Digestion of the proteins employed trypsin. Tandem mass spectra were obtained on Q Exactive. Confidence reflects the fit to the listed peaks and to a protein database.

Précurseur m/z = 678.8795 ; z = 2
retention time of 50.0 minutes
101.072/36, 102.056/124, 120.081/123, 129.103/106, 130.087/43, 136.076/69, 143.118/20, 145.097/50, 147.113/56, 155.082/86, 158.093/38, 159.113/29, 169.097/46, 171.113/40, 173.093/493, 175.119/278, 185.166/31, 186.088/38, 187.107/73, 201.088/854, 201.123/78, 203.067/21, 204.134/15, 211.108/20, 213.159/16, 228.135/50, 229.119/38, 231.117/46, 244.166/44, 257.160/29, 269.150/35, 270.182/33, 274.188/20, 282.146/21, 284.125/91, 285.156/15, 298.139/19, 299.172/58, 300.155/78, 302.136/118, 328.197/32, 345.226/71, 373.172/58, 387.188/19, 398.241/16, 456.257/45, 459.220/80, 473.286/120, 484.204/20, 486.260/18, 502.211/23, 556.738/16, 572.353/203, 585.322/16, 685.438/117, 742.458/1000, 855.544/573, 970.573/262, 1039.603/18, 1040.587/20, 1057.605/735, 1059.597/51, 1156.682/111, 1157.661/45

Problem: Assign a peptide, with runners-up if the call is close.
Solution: AEVSDIGLVQAVR, 99%

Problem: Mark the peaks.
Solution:
101.072 → Imm-Q
102.056 → Imm-E
143.118 → int(IG-CO)
158.093 → y1-NH3
159.113 → int(VS-CO)
169.097 → int(VS-H2O)
171.113 → int(IG)
173.093 → a2
175.119 → y1
185.166 → int(LV-CO)
187.107 → int(VS)
201.088 → b2
201.123 → int(EV-CO)
203.067 → int(SD)
211.108 → int(EV-H2O)
213.159 → int(LV)
228.135 → int(VQ)
229.119 → int(EV)
257.160 → y2-NH3
270.182 → int(GLV)
274.188 → y2
282.146 → b3-H2O
284.125 → int(VSD-H2O)
299.172 → int(VQA)
300.155 → b3
302.136 → int(VSD)
328.197 → y3-NH3
345.226 → y3
373.172 → int(SDIG)
387.188 → b4
398.241 → int(GLVQ)
456.257 → y4-NH3
473.286 → y4
484.204 → b5-H2O
502.211 → b5
572.353 → y5
685.438 → y6
742.458 → y7
855.544 → y8
970.573 → y9
1057.605 → y10
1156.682 → y11